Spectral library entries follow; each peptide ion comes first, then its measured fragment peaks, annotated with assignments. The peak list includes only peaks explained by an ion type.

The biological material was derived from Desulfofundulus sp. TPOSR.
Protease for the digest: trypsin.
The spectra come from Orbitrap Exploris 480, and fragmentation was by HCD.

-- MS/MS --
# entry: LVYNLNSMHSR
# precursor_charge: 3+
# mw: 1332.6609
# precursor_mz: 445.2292
mass|RelativeIntensity|ion
104.053|0.14|Imm-M
110.072|0.25|Imm-H
136.076|1.00|Imm-Y
175.120|0.46|y1
185.165|0.86|a2
213.161|0.27|b2
262.152|0.16|y2
399.212|0.14|y3
422.710|0.14|y7++
479.732|0.17|y8++
561.269|0.14|y9++
617.285|0.35|y5
731.330|0.64|y6
844.416|0.46|y7
958.448|0.22|y8
Certainty: 99%

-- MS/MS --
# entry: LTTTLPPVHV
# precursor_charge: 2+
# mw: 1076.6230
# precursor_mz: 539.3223
mass|RelativeIntensity|ion
110.072|0.17|Imm-H
187.146|0.13|a2
197.129|0.10|b2-H2O
215.141|0.15|b2
255.147|0.21|y2
274.662|0.04|y5++
294.184|0.05|int PPV
298.177|0.11|b3-H2O
399.227|0.10|b4-H2O
417.235|0.06|b4
431.244|0.07|int PPVH
451.268|0.11|y4
548.320|1.00|y5
661.402|0.09|y6
762.461|0.06|y7
863.504|0.11|y8
964.532|0.07|y9
Certainty: 99%